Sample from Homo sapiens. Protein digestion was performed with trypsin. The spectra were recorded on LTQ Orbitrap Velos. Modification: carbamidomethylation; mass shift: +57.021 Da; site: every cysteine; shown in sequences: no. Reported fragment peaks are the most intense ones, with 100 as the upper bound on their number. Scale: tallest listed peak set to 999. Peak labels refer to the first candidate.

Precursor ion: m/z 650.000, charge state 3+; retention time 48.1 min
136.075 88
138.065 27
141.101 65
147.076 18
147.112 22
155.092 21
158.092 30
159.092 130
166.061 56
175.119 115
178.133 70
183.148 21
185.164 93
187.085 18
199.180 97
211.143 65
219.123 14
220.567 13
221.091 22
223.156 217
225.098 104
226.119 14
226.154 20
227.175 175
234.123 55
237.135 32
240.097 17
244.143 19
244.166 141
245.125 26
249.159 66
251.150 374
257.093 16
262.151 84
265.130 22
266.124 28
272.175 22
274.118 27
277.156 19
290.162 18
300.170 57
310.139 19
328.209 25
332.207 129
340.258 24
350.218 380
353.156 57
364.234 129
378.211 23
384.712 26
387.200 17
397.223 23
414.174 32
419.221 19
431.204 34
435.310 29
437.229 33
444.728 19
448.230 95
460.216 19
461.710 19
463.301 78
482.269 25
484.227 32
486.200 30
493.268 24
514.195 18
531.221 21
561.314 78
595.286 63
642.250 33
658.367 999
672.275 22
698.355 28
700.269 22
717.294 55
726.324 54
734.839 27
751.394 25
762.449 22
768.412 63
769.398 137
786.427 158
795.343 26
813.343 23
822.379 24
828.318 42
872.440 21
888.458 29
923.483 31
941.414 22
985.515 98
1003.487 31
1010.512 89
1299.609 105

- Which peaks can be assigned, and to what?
  175.119 [y_1 +R] | 262.151 [y_2 +S] | 448.230 [y_3 +W] | 561.314 [y_4 +L] | 658.367 [y_5 +P] | 786.427 [y_6 +Q] | 923.483 [y_7 +H] | 1010.512 [y_8 +S] | 1299.609 [y_11 +SSD] | 350.218 [b_3 +LVH] | 463.301 [b_4 +L] | 158.092 [y_1-NH3] | 244.143 [y_2-H2O] | 245.125 [y_2-NH3] | 431.204 [y_3-NH3] | 768.412 [y_6-H2O] | 769.398 [y_6-NH3] | 384.712 [y_6-H2O^2] | 734.839 [y_12-NH3^2] | 332.207 [b_3-H2O] | 185.164 [a_2] | 435.310 [a_4] | 183.148 [internal PL-CO] | 211.143 [internal PL] | 225.098 [internal SH] | 226.119 [internal QP] | 237.135 [internal VH] | 266.124 [internal HQ] | 272.175 [internal LW-CO] | 274.118 [internal WS] | 300.170 [internal LW] | 353.156 [internal SHQ] | 387.200 [internal LWS] | 397.223 [internal PLW] | 437.229 [internal HLW] | 159.092 [W immonium]

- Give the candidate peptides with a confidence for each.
  LVHLWSSDSHQPLWSR (very likely); alternatively LHVLWSSDSHQPLWSR (long shot)
Likely also present: LHIIEVGTPPTGNQPFPK [z=3] - 147.112 [y_1] | 244.166 [y_2] | 251.150 [b_2] | 364.234 [b_3] | 762.449 [b_7] | 888.458 [y_8] | 985.515 [y_9]